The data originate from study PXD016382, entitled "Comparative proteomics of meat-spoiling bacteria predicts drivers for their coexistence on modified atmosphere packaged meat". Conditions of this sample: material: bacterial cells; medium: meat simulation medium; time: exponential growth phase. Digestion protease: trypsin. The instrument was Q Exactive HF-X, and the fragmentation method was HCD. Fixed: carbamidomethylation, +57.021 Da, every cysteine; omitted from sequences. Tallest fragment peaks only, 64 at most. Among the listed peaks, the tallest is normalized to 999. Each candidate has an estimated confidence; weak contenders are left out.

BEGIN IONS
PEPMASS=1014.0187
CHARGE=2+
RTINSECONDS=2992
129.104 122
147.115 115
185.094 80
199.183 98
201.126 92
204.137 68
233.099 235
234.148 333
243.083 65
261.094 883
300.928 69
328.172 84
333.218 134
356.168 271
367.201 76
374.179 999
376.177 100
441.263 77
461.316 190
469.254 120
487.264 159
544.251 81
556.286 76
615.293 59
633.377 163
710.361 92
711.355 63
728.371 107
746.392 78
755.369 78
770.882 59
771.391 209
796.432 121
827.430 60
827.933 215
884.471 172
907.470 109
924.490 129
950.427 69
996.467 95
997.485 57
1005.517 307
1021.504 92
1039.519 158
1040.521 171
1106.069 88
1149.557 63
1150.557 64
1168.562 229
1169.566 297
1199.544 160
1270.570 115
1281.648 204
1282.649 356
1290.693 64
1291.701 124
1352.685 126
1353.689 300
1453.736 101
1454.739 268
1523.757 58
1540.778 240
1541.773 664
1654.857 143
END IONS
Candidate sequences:
  EMLISTALEDQYGDKVSK (99%)
Modified residues: none; Precursor error: +14.8 ppm; Share of listed intensity explained: 57%; Organism: Carnobacterium divergens
Peak annotations: {"374.179": "b3", "261.094": "b2", "234.148": "y2", "1169.566": "y10 iso1", "356.168": "b3-H2O", "1540.778": "y14", "233.099": "a2", "1168.562": "y10", "1281.648": "y11", "461.316": "y4", "1040.521": "y9 iso1", "487.264": "b4", "1039.519": "y9", "333.218": "y3", "924.490": "y8", "1352.685": "y12", "129.104": "y1-H2O", "796.432": "y7", "469.254": "b4-H2O", "147.115": "y1", "907.470": "y8-NH3", "728.371": "b7-H2O", "1453.736": "y13", "201.126": "IS internal", "1021.504": "y9-H2O", "746.392": "b7", "556.286": "b5-H2O", "243.083": "b2-H2O", "1150.557": "y10-H2O", "827.430": "y15 2+", "770.882": "y14 2+"}